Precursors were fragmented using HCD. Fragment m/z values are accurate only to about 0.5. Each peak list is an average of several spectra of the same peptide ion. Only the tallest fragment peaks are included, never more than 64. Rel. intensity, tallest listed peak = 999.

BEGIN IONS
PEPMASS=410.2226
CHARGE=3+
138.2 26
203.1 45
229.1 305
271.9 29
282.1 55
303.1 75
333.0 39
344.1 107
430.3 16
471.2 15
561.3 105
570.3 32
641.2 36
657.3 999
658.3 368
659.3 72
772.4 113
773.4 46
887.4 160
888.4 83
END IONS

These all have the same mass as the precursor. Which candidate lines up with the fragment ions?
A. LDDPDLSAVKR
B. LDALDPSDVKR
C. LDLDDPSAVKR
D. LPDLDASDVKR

Choice C (LDLDDPSAVKR). Per candidate, the matched b and y ions number 3 for A, 2 for B, 5 for C and 1 for D.

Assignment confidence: confident
Ions assigned: 657.3: y6, 658.3: y6 13C, 229.1: b2, 887.4: y8, 772.4: y7, 888.4: y8 13C, 303.1: y2, 773.4: y7 13C, 641.2: a6, 271.9: y5-H2O++